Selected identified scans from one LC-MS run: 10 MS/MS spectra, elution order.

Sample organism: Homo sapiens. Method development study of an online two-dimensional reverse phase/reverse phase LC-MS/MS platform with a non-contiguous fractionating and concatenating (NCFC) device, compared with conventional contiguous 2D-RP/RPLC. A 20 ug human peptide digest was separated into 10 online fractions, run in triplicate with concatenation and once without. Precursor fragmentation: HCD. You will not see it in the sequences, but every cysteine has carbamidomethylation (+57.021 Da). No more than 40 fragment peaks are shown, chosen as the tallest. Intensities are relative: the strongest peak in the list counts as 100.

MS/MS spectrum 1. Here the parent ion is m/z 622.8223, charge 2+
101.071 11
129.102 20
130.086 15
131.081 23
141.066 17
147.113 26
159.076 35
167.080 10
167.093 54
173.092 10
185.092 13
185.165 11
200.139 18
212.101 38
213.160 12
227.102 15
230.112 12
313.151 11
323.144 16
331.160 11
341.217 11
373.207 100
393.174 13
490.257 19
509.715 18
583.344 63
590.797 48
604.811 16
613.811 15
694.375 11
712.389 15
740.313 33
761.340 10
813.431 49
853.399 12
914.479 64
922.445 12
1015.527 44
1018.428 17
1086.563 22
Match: ASATTTEPLPEK (very high, 99%)
Error: +0.4 ppm
From protein: Tumor protein D52 (TPD52, P55327)
Organism: Homo sapiens
Ion assignments: y3 at 373.21 | y8 at 914.48 | y5 at 583.34 | y7 at 813.43 | y9 at 1015.53 | b3-H2O at 212.10 | b2 at 159.08 | y1 at 147.11 | a2 at 131.08 | y10 at 1086.56 | y1-H2O at 129.10 | b2-H2O at 141.07 | y6 at 712.39 | y1-NH3 at 130.09 | precursor-H2O(2+) at 613.81 | int(EP) at 227.10 | b3 at 230.11 | b4 at 331.16 | b4-H2O at 313.15 | y6-H2O at 694.38 | int(AT) at 173.09

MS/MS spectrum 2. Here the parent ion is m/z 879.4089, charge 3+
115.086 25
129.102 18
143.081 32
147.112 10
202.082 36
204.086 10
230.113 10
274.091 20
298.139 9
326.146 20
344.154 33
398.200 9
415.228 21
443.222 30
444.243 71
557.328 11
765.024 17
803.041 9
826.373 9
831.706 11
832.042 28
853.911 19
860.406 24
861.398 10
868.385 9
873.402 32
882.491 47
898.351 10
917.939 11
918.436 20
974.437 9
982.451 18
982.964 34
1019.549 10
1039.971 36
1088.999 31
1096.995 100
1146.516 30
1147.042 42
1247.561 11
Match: AASNVNDEQDDEAEKHPEVLPAEK at M+1 (high, 90%)
From protein: RalBP1-associated Eps domain-containing protein 1 (REPS1, Q96D71)
Organism: Homo sapiens
Ion assignments: y19(2+) at 1097.00 | y4 at 444.24 | y8 at 882.49 | int(SN) at 202.08 | y18(2+) at 1039.97 | b4 at 344.15 | b2 at 143.08 | precursor-NH3(3+) at 873.40 | b5 at 443.22 | y20(2+) at 1146.52 | a2 at 115.09 | a5 at 415.23 | b4-H2O at 326.15 | y16(2+)+i at 918.44 | y15(2+) at 853.91 | y1-H2O at 129.10 | y17(2+) at 982.45 | y16(2+) at 917.94 | y5 at 557.33 | y1 at 147.11 | y9 at 1019.55 | b3 at 230.11 | int(PAE) at 298.14

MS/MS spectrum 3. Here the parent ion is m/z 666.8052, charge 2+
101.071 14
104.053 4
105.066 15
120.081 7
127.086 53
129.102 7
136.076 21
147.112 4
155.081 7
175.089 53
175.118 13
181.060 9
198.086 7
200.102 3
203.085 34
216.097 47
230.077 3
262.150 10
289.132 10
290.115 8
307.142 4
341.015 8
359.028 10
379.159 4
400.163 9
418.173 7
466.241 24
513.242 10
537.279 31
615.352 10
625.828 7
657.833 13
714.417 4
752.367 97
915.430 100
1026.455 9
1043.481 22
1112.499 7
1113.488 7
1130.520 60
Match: AMSQYSQAGFSR (very high, 99%)
Error: +2.3 ppm
From protein: Stimulator of interferon genes protein (STING1, Q86WV6)
Organism: Homo sapiens
Ion assignments: y8 at 915.43 | y7 at 752.37 | y10 at 1130.52 | a2 at 175.09 | int(SQ) at 216.10 | b2 at 203.09 | y5 at 537.28 | y4 at 466.24 | y9 at 1043.48 | immonium Y at 136.08 | immonium Q at 101.07 | y1 at 175.12 | y2 at 262.15 | y9-H2O(2+) at 513.24 | b4-H2O at 400.16 | y9-NH3 at 1026.46 | b3 at 290.12 | y10-H2O at 1112.50 | immonium F at 120.08 | b4 at 418.17 | int(SQ-H2O) at 198.09 | y10-NH3 at 1113.49 | immonium M at 104.05 | int(SQY) at 379.16 | int(QA) at 200.10

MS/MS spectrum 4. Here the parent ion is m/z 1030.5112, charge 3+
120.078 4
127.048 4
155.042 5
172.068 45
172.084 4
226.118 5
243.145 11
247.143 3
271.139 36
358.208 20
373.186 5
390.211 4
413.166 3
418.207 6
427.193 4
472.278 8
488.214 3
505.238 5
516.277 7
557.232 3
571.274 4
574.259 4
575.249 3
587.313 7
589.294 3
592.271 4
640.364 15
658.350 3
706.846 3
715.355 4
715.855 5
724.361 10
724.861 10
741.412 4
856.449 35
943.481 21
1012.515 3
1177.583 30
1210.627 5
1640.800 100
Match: PAEGVRNIKSM[Oxidation]WEKGNVFSSPTAAGTPNK (high, 90%)
Error: -9.1 ppm
From protein: Caldesmon (CALD1, Q05682)
Organism: Homo sapiens
Ion assignments: int(GNV) at 271.14 | y9 at 856.45 | y12 at 1177.58 | y10 at 943.48 | y3 at 358.21 | y2-H2O at 243.15 | y6 at 587.31 | y5 at 516.28 | int(GNVF) at 418.21 | y15-H2O(2+)+i at 715.86 | y15-H2O(2+) at 715.36 | immonium F at 120.08 | y7 at 658.35 | y12(2+) at 589.29

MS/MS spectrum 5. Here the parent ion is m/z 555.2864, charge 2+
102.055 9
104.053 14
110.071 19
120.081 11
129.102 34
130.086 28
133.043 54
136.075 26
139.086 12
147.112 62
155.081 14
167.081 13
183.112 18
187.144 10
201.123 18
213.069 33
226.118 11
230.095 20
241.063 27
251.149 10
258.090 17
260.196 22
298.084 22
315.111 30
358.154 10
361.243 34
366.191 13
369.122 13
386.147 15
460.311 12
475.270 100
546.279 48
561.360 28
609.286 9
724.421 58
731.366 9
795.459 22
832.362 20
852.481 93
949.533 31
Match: CPGAYTVTIK (very high, 99%)
Error: -0.4 ppm
From protein: Filamin-A (FLNA, P21333)
Organism: Homo sapiens
Ion assignments: y9(2+) at 475.27 | y8 at 852.48 | y1 at 147.11 | y6 at 724.42 | a1 at 133.04 | precursor-H2O(2+) at 546.28 | y3 at 361.24 | y1-H2O at 129.10 | y9 at 949.53 | b3 at 315.11 | y1-NH3 at 130.09 | y5 at 561.36 | immonium Y at 136.08 | y2 at 260.20 | y7 at 795.46 | a2 at 230.10 | b8-H2O at 832.36 | int(TV-H2O) at 183.11 | int(TV) at 201.12 | b2 at 258.09 | b4 at 386.15 | int(PG) at 155.08 | y4 at 460.31 | int(PGA) at 226.12 | a4 at 358.15

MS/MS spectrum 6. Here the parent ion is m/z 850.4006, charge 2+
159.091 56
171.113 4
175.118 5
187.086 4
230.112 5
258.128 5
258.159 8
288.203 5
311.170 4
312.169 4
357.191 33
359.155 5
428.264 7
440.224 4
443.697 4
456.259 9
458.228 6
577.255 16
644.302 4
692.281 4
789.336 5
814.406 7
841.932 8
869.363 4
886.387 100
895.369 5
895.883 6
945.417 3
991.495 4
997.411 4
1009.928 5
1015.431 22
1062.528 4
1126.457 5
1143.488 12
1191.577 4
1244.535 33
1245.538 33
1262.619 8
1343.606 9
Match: VAWVTQEPPDSGEER (very high, 99%)
Error: +1.0 ppm
From protein: Serine/threonine-protein phosphatase 6 regulatory subunit 1 (PPP6R1, Q9UPN7)
Organism: Homo sapiens
Ion assignments: y8 at 886.39 | immonium W at 159.09 | y11+i at 1245.54 | b3 at 357.19 | y11 at 1244.54 | y9 at 1015.43 | y5 at 577.26 | y10 at 1143.49 | b4 at 456.26 | y12 at 1343.61 | b7 at 814.41 | a4 at 428.26 | y10-NH3 at 1126.46 | y1 at 175.12 | int(TQE) at 359.16 | int(TQ) at 230.11 | y7 at 789.34 | y8-NH3 at 869.36 | b2 at 171.11 | y6 at 692.28 | y9-H2O at 997.41 | y8(2+) at 443.70

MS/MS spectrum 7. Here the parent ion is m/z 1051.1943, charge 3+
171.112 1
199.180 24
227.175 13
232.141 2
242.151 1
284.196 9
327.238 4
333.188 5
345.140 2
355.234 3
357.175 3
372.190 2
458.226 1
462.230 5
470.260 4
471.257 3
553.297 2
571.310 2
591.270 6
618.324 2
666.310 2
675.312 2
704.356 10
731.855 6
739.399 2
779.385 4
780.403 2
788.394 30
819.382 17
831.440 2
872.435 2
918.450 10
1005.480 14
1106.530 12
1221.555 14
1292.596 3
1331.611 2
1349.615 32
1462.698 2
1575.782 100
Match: [Carbamyl]-KTGTAEMSSILEERILGADTSVDLEETGR (high, 90%)
Error: +8.3 ppm
From protein: ATP synthase F(1) complex subunit alpha, mitochondrial (ATP5F1A, P25705)
Organism: Homo sapiens
Ion assignments: y15 at 1575.78 | y13 at 1349.62 | y15(2+) at 788.39 | int(IL-CO) at 199.18 | y7 at 819.38 | y9 at 1005.48 | y11 at 1221.56 | int(IL) at 227.18 | y10 at 1106.53 | y6 at 704.36 | y8 at 918.45 | int(ILG) at 284.20 | y14(2+) at 731.86 | y5 at 591.27 | y4 at 462.23 | y3 at 333.19 | y15-H2O(2+) at 779.39 | y12 at 1292.60 | int(ILGA) at 355.23 | int(LGAD) at 357.18 | y13(2+) at 675.31 | y14 at 1462.70 | y2 at 232.14 | int(GADT) at 345.14 | y13-H2O at 1331.61 | y13-H2O(2+) at 666.31 | int(LG) at 171.11 | int(LGA) at 242.15

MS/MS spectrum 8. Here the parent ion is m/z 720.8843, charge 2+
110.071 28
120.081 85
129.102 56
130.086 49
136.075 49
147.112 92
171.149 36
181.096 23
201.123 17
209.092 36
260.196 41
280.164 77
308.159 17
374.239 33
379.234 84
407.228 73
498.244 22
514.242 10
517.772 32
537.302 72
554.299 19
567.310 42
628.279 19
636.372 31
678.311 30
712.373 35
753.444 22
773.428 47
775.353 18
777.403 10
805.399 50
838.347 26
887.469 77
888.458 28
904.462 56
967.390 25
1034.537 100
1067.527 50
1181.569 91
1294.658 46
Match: [Gln->pyro-Glu]-QPVVFNHVYNIK (very high, 99%)
Error: -1.4 ppm
From protein: Tenascin (TNC, P24821)
Organism: Homo sapiens
Ion assignments: y8 at 1034.54 | y1 at 147.11 | b10 at 1181.57 | immonium F at 120.08 | a4 at 379.23 | a3 at 280.16 | y7 at 887.47 | b4 at 407.23 | y4 at 537.30 | b8 at 904.46 | y1-H2O at 129.10 | b9 at 1067.53 | b7 at 805.40 | immonium Y at 136.08 | y1-NH3 at 130.09 | y6 at 773.43 | b11 at 1294.66 | y9(2+) at 567.31 | y2 at 260.20 | b2 at 209.09 | precursor-NH3(2+) at 712.37 | y3 at 374.24 | y8(2+) at 517.77 | y5 at 636.37 | immonium H at 110.07 | a2 at 181.10 | int(VFNH) at 498.24 | b5 at 554.30 | b3 at 308.16 | a7 at 777.40 | int(NHVY) at 514.24

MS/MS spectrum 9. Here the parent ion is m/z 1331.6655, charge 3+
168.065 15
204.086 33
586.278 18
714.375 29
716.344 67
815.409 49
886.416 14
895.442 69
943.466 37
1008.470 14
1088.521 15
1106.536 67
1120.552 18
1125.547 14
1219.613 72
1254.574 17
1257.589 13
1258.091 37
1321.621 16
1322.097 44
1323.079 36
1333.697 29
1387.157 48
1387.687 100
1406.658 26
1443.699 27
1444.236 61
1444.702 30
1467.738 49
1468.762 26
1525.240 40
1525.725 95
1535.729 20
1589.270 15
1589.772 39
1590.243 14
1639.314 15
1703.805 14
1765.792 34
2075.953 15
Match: VAVSTEEVQYLIPPESQVEKPVAEDEPAAGDKPAAAEQ at M+1 (high, 90%)
From protein: Coiled-coil domain-containing protein 32 (CCDC32, Q9BV29)
Organism: Homo sapiens
Ion assignments: b11 at 1219.61 | b7 at 716.34 | b10 at 1106.54 | b8 at 815.41 | y27(2+) at 1387.16 | y26-NH3(2+) at 1322.10 | y29(2+) at 1525.24 | y30(2+)+i at 1589.77 | b9 at 943.47 | y18 at 1765.79 | y7 at 714.38 | y28(2+) at 1443.70 | y6 at 586.28 | y13 at 1254.57 | y26-H2O(2+) at 1321.62 | y30(2+) at 1589.27 | b10-H2O at 1088.52 | b32(2+) at 1703.81 | y12 at 1125.55 | y9 at 886.42

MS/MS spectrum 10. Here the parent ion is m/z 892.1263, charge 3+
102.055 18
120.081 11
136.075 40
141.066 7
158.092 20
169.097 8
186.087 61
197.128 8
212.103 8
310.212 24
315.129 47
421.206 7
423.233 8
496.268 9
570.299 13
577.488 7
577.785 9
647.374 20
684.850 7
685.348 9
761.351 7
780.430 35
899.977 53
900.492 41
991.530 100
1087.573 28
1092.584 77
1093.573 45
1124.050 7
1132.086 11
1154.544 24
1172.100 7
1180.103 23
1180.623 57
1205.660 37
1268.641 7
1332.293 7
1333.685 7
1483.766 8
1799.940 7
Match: NAEPPPELLTENYITPNPIFFTR at M+1 (high, 90%)
From protein: Sulfite oxidase, mitochondrial (SUOX, P51687)
Organism: Homo sapiens
Ion assignments: y8 at 991.53 | y9 at 1092.58 | b2 at 186.09 | b3 at 315.13 | immonium Y at 136.08 | y10 at 1205.66 | y6 at 780.43 | y20(2+) at 1180.10 | a2 at 158.09 | int(PPPELL) at 647.37 | immonium E at 102.06 | y4 at 570.30 | immonium F at 120.08 | y8(2+) at 496.27 | y3 at 423.23 | int(PN) at 212.10 | int(EPPP) at 421.21